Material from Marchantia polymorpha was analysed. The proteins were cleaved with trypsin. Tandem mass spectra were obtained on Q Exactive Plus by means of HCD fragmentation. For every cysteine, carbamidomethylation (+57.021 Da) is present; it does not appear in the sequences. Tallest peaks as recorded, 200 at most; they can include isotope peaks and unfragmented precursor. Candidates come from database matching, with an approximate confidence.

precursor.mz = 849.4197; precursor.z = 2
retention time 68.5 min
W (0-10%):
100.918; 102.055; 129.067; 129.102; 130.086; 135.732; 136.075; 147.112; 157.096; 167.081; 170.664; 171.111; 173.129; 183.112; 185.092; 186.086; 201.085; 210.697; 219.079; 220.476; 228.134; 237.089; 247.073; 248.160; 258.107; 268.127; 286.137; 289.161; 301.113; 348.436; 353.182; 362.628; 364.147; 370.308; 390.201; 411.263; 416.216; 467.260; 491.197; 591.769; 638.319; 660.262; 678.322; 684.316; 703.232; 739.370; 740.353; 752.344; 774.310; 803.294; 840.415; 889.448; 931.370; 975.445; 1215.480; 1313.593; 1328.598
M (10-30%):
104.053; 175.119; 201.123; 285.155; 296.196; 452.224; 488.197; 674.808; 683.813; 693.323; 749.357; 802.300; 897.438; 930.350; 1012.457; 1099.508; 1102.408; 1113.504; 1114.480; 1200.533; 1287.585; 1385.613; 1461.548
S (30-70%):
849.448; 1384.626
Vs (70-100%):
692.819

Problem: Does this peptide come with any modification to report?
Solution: No modification to report.

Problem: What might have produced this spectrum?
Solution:
* LSLPSTSDGTTSVYGGR, probability 0.99

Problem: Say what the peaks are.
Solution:
- y14²⁺, 692.819
- y14, 1384.626
- y14²⁺ isotope, 693.323
- y15²⁺, 749.357
- y9, 897.438
- y11, 1099.508
- y14-H2O²⁺, 683.813
- y12, 1200.533
- y13, 1287.585
- b2, 201.123
- internal-PSTSD, 488.197
- b3-H2O, 296.196
- y10, 1012.457
- y4, 452.224
- y1, 175.119
- internal-PS, 185.092
- immonium Y, 136.075
- y7, 739.370
- internal-PS-CO, 157.096
- internal-PST-H2O, 268.127
- internal-PST, 286.137
- y6, 638.319
- y8, 840.415
- y3, 289.161
- y15-H2O²⁺, 740.353
- y14-H2O²⁺ isotope, 684.316
- a2, 173.129
- y12-H2O²⁺, 591.769
- b2-H2O, 183.112
- internal-PS-H2O, 167.081
- b4, 411.263

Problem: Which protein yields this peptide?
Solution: Syndetin C-terminal domain-containing protein (Mp_1g19170, A0AAF6ART3), residues 73 to 89 (not unique: other genes encoding it, 1).